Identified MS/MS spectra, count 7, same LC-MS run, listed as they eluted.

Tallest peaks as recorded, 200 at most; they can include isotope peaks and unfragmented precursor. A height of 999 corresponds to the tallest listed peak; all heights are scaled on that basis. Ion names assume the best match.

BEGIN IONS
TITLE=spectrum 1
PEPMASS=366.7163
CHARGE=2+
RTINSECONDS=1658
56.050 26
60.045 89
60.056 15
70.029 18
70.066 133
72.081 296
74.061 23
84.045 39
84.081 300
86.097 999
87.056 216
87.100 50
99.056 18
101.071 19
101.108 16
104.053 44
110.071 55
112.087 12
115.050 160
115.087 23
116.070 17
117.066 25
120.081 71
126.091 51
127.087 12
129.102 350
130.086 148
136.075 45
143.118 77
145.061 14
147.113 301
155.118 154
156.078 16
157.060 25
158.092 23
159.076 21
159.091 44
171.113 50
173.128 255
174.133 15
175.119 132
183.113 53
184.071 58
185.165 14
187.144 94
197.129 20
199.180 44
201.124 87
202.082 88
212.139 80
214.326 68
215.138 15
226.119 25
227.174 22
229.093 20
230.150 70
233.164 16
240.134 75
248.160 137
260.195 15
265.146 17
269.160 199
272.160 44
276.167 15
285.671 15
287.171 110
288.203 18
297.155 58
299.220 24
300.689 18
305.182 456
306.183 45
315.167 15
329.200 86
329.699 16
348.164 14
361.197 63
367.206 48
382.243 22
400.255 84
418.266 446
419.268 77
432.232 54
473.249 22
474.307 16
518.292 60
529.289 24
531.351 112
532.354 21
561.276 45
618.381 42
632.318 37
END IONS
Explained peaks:
| m/z | ion |
|---|---|
| 147.113 | y1 +K |
| 248.160 | y2 +T |
| 305.182 | y3 +G |
| 418.266 | y4 +L |
| 531.351 | y5 +L |
| 618.381 | y6 +S |
| 115.050 | b2 +GG |
| 202.082 | b3 +S |
| 315.167 | b4 +L |
| 129.102 | y1-H2O |
| 130.086 | y1-NH3 |
| 230.150 | y2-H2O |
| 287.171 | y3-H2O |
| 400.255 | y4-H2O |
| 201.124 | y4-NH3++ |
| 300.689 | y6-H2O++ |
| 329.200 | y7-H2O++ |
| 184.071 | b3-H2O |
| 297.155 | b4-H2O |
| 87.056 | a2 |
| 117.066 | internal-GS-CO |
| 143.118 | internal-LG-CO |
| 145.061 | internal-GS |
| 159.076 | internal-GT |
| 171.113 | internal-LG |
| 199.180 | internal-LL-CO |
| 227.174 | internal-LL |
| 272.160 | internal-LGT |
| 60.045 | imm. S |
| 74.061 | imm. T |
| 84.081 | imm. K-NH3 |
| 86.097 | imm. L/I |
| 101.108 | imm. K |
| 87.100 | imm. L/I iso1 |
| 306.183 | y3 iso1 |
| 329.699 | y7-H2O++ iso1 |
| 419.268 | y4 iso1 |
| 532.354 | y5 iso1 |
Leading candidate: GGSLLGTK, 0.95

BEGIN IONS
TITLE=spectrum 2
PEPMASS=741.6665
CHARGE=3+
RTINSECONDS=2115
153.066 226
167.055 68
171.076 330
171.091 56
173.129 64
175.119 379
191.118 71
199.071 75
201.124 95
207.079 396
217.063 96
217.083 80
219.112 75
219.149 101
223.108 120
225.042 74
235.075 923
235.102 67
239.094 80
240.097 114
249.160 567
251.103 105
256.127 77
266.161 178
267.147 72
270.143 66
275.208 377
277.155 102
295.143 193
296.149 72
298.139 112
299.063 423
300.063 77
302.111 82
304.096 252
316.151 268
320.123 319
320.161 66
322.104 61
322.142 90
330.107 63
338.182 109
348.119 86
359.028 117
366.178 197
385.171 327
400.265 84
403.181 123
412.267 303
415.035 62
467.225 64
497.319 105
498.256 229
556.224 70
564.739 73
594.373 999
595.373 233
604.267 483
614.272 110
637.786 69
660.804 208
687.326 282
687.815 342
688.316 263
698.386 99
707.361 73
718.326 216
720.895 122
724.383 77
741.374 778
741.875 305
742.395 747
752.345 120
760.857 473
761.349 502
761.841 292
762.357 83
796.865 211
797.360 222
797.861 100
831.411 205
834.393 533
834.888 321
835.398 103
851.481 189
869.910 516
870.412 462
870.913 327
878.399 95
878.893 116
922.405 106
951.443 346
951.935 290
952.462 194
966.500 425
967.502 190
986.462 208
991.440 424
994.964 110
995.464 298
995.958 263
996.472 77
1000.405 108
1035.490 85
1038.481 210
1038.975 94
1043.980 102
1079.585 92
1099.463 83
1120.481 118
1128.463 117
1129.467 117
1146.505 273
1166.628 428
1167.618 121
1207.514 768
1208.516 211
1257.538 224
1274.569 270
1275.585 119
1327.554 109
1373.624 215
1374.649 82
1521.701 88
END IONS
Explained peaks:
| m/z | ion |
|---|---|
| 275.208 | y2 +KK |
| 412.267 | y3 +H |
| 1146.505 | y8 |
| 1274.569 | y9 +Q |
| 637.786 | y9++ |
| 1373.624 | y10 +V |
| 687.326 | y10++ |
| 760.857 | y11++ +F |
| 834.393 | y12++ +F |
| 869.910 | y13++ +A |
| 951.443 | y14++ +Y |
| 994.964 | y15++ +S |
| 1038.481 | y16++ +S |
| 235.075 | b2 +M(ox)S |
| 322.104 | b3 +S |
| 1257.538 | y9-NH3 |
| 752.345 | y11-NH3++ |
| 986.462 | y15-NH3++ |
| 171.076 | b2-CH4SO |
| 217.063 | b2-H2O |
| 304.096 | b3-H2O |
| 207.079 | a2 |
| 322.142 | internal-SYA |
| 834.888 | y12++ iso1 |
| 870.412 | y13++ iso1 |
| 870.913 | y13++ iso2 |
| 1038.975 | y16++ iso1 |
Leading candidate: M(ox)SSYAFFVQC(cam)C(cam)REEHKK, 0.99

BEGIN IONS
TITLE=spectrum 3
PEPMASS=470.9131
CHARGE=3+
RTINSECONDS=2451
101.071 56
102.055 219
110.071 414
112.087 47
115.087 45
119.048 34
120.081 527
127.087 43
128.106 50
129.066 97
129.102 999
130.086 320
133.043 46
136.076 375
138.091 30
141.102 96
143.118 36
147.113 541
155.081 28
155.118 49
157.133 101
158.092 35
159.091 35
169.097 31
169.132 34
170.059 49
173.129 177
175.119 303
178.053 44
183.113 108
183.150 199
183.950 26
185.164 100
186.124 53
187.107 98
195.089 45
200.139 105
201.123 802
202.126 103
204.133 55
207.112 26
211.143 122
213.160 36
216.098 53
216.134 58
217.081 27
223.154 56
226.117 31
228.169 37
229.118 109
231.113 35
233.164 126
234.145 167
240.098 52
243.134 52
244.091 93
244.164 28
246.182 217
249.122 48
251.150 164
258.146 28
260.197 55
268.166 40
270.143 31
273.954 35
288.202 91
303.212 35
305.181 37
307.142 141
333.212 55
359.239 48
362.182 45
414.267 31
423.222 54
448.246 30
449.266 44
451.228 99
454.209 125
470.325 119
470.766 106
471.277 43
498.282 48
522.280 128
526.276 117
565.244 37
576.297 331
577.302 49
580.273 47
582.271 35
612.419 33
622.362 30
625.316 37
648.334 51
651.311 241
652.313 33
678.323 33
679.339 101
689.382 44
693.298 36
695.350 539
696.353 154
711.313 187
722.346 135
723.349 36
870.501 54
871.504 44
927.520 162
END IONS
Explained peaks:
| m/z | ion |
|---|---|
| 147.113 | y1 +K |
| 234.145 | y2 +S |
| 333.212 | y3 +V |
| 448.246 | y4 +D |
| 576.297 | y6 +GA |
| 689.382 | y7 +L |
| 251.150 | b2 +HL |
| 451.228 | b4 +EA |
| 226.117 | b4++ |
| 651.311 | b6 +AE |
| 722.346 | b7 +A |
| 129.102 | y1-H2O |
| 130.086 | y1-NH3 |
| 216.134 | y2-H2O |
| 362.182 | b3-H2O |
| 223.154 | a2 |
| 244.091 | internal-GAD |
| 102.055 | imm. E |
| 110.071 | imm. H |
| 577.302 | y6 iso1 |
| 652.313 | b6 iso1 |
| 723.349 | b7 iso1 |
Leading candidate: HLEAAEALGADVSK, 0.98

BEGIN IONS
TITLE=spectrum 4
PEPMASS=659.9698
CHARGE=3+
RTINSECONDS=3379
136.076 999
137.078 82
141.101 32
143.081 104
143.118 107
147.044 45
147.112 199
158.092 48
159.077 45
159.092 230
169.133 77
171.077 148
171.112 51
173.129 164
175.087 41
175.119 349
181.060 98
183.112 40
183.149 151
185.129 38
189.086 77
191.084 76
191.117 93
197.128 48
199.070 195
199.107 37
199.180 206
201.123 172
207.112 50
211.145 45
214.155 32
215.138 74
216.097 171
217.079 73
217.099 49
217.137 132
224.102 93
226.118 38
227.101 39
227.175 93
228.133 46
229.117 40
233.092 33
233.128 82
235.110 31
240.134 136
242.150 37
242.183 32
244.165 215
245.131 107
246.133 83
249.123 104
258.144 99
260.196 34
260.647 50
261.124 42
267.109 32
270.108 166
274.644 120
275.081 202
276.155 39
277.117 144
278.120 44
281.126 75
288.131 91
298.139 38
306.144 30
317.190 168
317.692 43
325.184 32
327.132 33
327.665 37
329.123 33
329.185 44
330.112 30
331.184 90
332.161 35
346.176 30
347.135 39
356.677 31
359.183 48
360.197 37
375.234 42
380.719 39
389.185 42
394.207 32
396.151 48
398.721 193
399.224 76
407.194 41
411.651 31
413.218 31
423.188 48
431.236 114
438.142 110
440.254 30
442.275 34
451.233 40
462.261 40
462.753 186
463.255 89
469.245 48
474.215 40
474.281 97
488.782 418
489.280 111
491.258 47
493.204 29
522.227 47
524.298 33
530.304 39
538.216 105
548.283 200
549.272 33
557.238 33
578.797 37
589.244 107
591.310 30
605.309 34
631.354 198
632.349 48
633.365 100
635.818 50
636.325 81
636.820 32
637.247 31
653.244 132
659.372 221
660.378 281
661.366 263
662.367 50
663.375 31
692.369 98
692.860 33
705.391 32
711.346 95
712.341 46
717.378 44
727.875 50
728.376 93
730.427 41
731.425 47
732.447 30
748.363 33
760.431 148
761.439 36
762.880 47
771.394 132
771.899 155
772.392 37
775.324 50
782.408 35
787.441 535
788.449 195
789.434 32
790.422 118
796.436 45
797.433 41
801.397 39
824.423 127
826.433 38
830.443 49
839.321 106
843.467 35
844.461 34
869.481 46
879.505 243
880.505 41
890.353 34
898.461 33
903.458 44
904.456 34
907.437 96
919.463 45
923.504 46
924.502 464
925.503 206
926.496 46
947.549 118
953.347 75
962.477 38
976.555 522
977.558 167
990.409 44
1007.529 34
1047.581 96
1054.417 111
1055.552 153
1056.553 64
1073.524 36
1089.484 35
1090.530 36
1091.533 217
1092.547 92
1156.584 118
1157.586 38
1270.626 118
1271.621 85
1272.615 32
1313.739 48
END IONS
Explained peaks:
| m/z | ion |
|---|---|
| 147.112 | y1 +K |
| 276.155 | y2 +E |
| 423.188 | y3 +M(ox) |
| 538.216 | y4 +D |
| 653.244 | y5 +D |
| 839.321 | y6 +W |
| 261.124 | b2 +YP |
| 923.504 | b8 |
| 258.144 | y2-H2O |
| 474.215 | y4-CH4SO |
| 589.244 | y5-CH4SO |
| 775.324 | y6-CH4SO |
| 411.651 | y6-NH3++ |
| 890.353 | y7-CH4SO |
| 233.128 | a2 |
| 136.076 | imm. Y |
| 159.092 | imm. W |
| 137.078 | imm. Y iso1 |
Leading candidate: YPIEHGIITDWDDM(ox)EK, 0.90

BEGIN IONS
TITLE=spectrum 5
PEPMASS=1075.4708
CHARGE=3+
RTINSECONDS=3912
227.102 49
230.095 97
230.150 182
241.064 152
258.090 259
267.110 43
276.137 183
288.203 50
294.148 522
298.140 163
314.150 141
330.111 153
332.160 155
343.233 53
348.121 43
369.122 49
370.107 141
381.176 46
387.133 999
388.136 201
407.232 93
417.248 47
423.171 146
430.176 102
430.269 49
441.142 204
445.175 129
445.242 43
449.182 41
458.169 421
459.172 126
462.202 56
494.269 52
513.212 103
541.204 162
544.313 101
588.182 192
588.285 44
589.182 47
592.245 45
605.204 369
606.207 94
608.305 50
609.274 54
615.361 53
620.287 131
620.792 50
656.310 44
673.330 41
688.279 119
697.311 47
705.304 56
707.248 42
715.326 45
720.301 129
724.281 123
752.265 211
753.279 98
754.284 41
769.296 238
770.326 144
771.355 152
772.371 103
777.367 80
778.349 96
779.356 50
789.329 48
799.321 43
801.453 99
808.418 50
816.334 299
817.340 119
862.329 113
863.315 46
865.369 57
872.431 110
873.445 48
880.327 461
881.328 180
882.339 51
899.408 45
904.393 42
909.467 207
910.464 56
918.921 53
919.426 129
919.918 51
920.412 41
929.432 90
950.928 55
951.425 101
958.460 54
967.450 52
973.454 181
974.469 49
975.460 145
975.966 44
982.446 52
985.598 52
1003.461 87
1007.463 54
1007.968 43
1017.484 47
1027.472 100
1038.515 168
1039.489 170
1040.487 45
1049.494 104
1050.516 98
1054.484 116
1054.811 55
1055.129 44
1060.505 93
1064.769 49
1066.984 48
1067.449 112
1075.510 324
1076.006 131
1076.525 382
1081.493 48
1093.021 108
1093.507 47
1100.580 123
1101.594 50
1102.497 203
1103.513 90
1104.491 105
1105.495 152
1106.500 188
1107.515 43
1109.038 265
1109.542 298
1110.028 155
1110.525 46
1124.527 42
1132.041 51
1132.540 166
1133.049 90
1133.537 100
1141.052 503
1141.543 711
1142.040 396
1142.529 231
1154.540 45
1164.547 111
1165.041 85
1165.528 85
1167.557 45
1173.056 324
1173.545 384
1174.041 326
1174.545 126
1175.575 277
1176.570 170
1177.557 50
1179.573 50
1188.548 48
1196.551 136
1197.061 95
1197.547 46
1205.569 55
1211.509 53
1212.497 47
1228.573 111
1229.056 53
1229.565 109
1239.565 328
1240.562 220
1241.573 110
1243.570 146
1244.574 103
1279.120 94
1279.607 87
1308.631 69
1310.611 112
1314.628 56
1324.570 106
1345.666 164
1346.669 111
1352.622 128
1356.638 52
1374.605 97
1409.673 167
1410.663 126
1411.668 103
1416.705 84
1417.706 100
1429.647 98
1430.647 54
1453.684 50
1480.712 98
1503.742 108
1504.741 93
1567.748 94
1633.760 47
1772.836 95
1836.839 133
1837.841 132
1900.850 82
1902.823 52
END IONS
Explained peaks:
| m/z | ion |
|---|---|
| 294.148 | y2 +M(ox)K |
| 407.232 | y3 +I |
| 494.269 | y4 +S |
| 608.305 | y5 +N |
| 872.431 | y7 +TY |
| 973.454 | y8 +T |
| 1102.497 | y9 +E |
| 1239.565 | y10 +H |
| 620.287 | y10++ |
| 1409.673 | y12 +GI |
| 1480.712 | y13 +A |
| 1567.748 | y14 +S |
| 1900.850 | y17 +GM(ox)E |
| 950.928 | y17++ |
| 1007.463 | y18++ +L |
| 1124.527 | y20++ +SF |
| 1173.056 | y21++ +P |
| 1310.611 | y23++ +FQ |
| 258.090 | b2 +C(cam)P |
| 387.133 | b3 +E |
| 605.204 | b5 +SM |
| 752.265 | b6 +F |
| 880.327 | b7 +Q |
| 1211.509 | b10 +PSF |
| 1324.570 | b11 +L |
| 230.150 | y2-CH4SO |
| 276.137 | y2-H2O |
| 343.233 | y3-CH4SO |
| 430.269 | y4-CH4SO |
| 808.418 | y7-CH4SO |
| 909.467 | y8-CH4SO |
| 1038.515 | y9-CH4SO |
| 1175.575 | y10-CH4SO |
| 588.285 | y10-CH4SO++ |
| 1345.666 | y12-CH4SO |
| 1416.705 | y13-CH4SO |
| 1503.742 | y14-CH4SO |
| 1836.839 | y17-CH4SO |
| 918.921 | y17-CH4SO++ |
| 1141.052 | y21-CH4SO++ |
| 1164.547 | y21-NH3++ |
| 1228.573 | y22-NH3++ |
| 369.122 | b3-H2O |
| 862.329 | b7-H2O |
| 863.315 | b7-NH3 |
| 230.095 | a2 |
| 724.281 | a6 |
| 314.150 | internal-PSF-H2O |
| 330.111 | internal-ESM-H2O |
| 332.160 | internal-PSF |
| 348.121 | internal-ESM |
| 445.175 | internal-PESM |
| 445.242 | internal-PSFL |
| 462.202 | internal-NSIM(ox) |
| 592.245 | internal-PESMF |
| 720.301 | internal-PESMFQ |
| 388.136 | b3 iso1 |
| 606.207 | b5 iso1 |
| 620.792 | y10++ iso1 |
| 881.328 | b7 iso1 |
| 882.339 | b7 iso2 |
| 910.464 | y8-CH4SO iso1 |
| 951.425 | y17++ iso1 |
| 1007.968 | y18++ iso1 |
| 1141.543 | y21-CH4SO++ iso1 |
| 1142.040 | y21-CH4SO++ iso2 |
| 1165.041 | y21-NH3++ iso1 |
| 1176.570 | y10-CH4SO iso1 |
| 1240.562 | y10 iso1 |
| 1241.573 | y10 iso2 |
| 1346.669 | y12-CH4SO iso1 |
| 1417.706 | y13-CH4SO iso1 |
| 1504.741 | y14-CH4SO iso1 |
| 1837.841 | y17-CH4SO iso1 |
Leading candidate: C(cam)PESMFQPSFLGM(ox)ESAGIHETTYNSIM(ox)K, 0.99

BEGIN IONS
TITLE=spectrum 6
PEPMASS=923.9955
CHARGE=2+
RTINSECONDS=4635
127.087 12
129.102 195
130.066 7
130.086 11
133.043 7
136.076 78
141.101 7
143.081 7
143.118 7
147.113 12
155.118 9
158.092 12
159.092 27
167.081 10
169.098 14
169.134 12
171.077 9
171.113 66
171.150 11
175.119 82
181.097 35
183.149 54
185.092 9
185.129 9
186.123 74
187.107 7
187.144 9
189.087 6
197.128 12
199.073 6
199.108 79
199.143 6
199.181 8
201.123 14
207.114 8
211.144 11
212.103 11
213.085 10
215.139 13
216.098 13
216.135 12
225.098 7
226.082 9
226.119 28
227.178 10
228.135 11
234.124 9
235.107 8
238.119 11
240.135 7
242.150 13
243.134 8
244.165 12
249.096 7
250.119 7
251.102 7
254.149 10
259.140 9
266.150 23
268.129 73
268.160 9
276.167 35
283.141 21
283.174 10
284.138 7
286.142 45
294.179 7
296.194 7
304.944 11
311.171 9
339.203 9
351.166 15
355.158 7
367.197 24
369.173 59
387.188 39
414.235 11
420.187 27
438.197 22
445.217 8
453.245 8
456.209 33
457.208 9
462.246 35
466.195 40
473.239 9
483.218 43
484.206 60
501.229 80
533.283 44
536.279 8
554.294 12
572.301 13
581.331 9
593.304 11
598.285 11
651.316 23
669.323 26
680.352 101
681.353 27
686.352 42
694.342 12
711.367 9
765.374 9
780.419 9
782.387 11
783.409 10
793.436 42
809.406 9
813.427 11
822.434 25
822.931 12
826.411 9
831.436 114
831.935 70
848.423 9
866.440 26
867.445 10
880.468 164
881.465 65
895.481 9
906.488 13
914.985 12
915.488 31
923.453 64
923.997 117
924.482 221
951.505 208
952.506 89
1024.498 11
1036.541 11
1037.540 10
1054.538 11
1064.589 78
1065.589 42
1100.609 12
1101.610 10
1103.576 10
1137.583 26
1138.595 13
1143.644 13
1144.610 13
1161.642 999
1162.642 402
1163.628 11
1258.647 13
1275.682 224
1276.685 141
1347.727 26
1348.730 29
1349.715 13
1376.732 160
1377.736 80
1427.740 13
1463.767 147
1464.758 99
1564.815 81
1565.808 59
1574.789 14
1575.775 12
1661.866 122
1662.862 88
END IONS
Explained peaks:
| m/z | ion |
|---|---|
| 175.119 | y1 +R |
| 276.167 | y2 +T |
| 462.246 | y3 +W |
| 533.283 | y4 +A |
| 680.352 | y5 +F |
| 793.436 | y6 +I |
| 880.468 | y7 +S |
| 951.505 | y8 +A |
| 1064.589 | y9 +I |
| 1161.642 | y10 +P |
| 1275.682 | y11 +N |
| 1376.732 | y12 +T |
| 1463.767 | y13 +S |
| 1564.815 | y14 +T |
| 1661.866 | y15 +P |
| 831.436 | y15++ |
| 895.481 | y16++ +K |
| 186.123 | b2 +GK |
| 283.174 | b3 +P |
| 572.301 | b6 +TST |
| 686.352 | b7 +N |
| 158.092 | y1-NH3 |
| 259.140 | y2-NH3 |
| 445.217 | y3-NH3 |
| 1144.610 | y10-NH3 |
| 822.434 | y15-H2O++ |
| 169.098 | b2-NH3 |
| 266.150 | b3-NH3 |
| 367.197 | b4-NH3 |
| 453.245 | b5-H2O |
| 554.294 | b6-H2O |
| 669.323 | b7-NH3 |
| 1036.541 | b11-H2O |
| 914.985 | precursor-H2O++ |
| 915.488 | precursor-NH3++ |
| 923.997 | precursor++ |
| 171.077 | internal-TS-H2O |
| 171.113 | internal-PT-CO |
| 181.097 | internal-PT-H2O |
| 183.149 | internal-PI-CO |
| 185.129 | internal-IA |
| 189.087 | internal-TS |
| 199.108 | internal-PT |
| 201.123 | internal-SI |
| 211.144 | internal-PI |
| 212.103 | internal-NP |
| 216.098 | internal-TN |
| 268.129 | internal-PTS-H2O |
| 286.142 | internal-PTS |
| 387.188 | internal-PTST |
| 414.235 | internal-KPTS |
| 501.229 | internal-PTSTN |
| 598.285 | internal-PTSTNP |
| 159.092 | imm. W |
| 681.353 | y5 iso1 |
| 822.931 | y15-H2O++ iso1 |
| 831.935 | y15++ iso1 |
| 881.465 | y7 iso1 |
| 952.506 | y8 iso1 |
| 1037.540 | b11-H2O iso1 |
| 1065.589 | y9 iso1 |
| 1162.642 | y10 iso1 |
| 1276.685 | y11 iso1 |
| 1377.736 | y12 iso1 |
| 1464.758 | y13 iso1 |
| 1565.808 | y14 iso1 |
| 1662.862 | y15 iso1 |
Leading candidate: GKPTSTNPIASIFAWTR, 0.99
Further peaks fit a co-eluting peptide: VVYAVNPNAHGLLAPITGISSVPSFSR, charge 3, m/z 922.84; its peaks: b2 199.143, y5 593.304, y8 866.440, y11 1137.583, y13 1347.727, b13 1348.730

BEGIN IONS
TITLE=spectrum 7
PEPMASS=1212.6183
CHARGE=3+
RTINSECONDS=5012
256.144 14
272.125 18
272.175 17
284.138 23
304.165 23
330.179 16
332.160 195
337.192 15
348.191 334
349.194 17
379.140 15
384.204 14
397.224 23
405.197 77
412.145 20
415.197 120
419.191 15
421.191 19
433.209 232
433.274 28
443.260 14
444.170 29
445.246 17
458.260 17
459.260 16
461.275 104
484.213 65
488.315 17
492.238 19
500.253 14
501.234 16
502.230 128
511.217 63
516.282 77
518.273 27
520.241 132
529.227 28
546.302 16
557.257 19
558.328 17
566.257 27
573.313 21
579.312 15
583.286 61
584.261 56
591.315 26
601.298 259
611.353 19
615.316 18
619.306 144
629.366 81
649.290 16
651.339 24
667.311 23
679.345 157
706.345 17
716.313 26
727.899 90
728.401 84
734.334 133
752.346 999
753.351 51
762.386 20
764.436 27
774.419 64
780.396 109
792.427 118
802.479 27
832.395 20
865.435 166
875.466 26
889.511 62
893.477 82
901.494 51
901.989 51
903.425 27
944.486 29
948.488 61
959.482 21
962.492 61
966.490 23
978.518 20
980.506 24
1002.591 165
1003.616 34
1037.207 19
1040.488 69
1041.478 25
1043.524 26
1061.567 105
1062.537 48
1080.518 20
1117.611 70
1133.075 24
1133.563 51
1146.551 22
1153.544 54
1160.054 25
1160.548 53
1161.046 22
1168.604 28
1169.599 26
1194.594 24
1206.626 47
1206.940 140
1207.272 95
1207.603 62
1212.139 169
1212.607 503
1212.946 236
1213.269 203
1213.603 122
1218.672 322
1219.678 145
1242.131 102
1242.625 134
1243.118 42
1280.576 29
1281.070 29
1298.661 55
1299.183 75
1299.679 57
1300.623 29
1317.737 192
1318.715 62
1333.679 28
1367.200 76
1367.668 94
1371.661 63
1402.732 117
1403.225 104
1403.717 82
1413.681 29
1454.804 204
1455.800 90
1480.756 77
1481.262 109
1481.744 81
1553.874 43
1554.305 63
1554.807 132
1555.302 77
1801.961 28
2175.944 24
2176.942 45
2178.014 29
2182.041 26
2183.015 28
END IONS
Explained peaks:
| m/z | ion |
|---|---|
| 488.315 | y4 |
| 802.479 | y7 +GKE |
| 889.511 | y8 +S |
| 1002.591 | y9 +L |
| 1117.611 | y10 +D |
| 1218.672 | y11 +T |
| 1317.737 | y12 +V |
| 1454.804 | y13 +H |
| 727.899 | y13++ |
| 1553.874 | y14 +V |
| 1801.961 | y16 +TF |
| 901.494 | y16++ |
| 1133.075 | y20++ |
| 1168.604 | y21++ +A |
| 1242.131 | y22++ +F |
| 1298.661 | y23++ +I |
| 1367.200 | y24++ +H |
| 1402.732 | y25++ +A |
| 1480.756 | y27++ +GV |
| 1554.305 | y28++ +F |
| 1169.599 | y32+++ |
| 529.227 | b5 |
| 832.395 | b8 +FGV |
| 903.425 | b9 +A |
| 1040.488 | b10 +H |
| 1153.544 | b11 +I |
| 1300.623 | b12 +F |
| 1371.661 | b13 +A |
| 2182.041 | b20 |
| 1160.054 | b21++ +H |
| 412.145 | b4-H2O |
| 511.217 | b5-H2O |
| 501.234 | a5 |
| 1206.626 | precursor-H2O+++ |
| 1206.940 | precursor-NH3+++ |
| 1212.607 | precursor+++ |
| 304.165 | internal-VFG |
| 330.179 | internal-TFV-H2O |
| 348.191 | internal-TFV |
| 384.204 | internal-FVH |
| 349.194 | internal-TFV iso1 |
| 728.401 | y13++ iso1 |
| 901.989 | y16++ iso1 |
| 1160.548 | b21++ iso1 |
| 1161.046 | b21++ iso2 |
| 1207.272 | precursor-NH3+++ iso1 |
| 1207.603 | precursor-NH3+++ iso2 |
| 1212.946 | precursor+++ iso1 |
| 1219.678 | y11 iso1 |
| 1242.625 | y22++ iso1 |
| 1243.118 | y22++ iso2 |
| 1403.225 | y25++ iso1 |
| 1403.717 | y25++ iso2 |
| 1455.800 | y13 iso1 |
| 1481.262 | y27++ iso1 |
| 1554.807 | y28++ iso1 |
| 1555.302 | y28++ iso2 |
Leading candidate: EGENVFGVAHIFASFNDTFVHVTDLSGKETLVR, 0.90

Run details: The material is from Dreissena polymorpha. The sample was digested using trypsin. The experiment used Q Exactive as its mass spectrometer.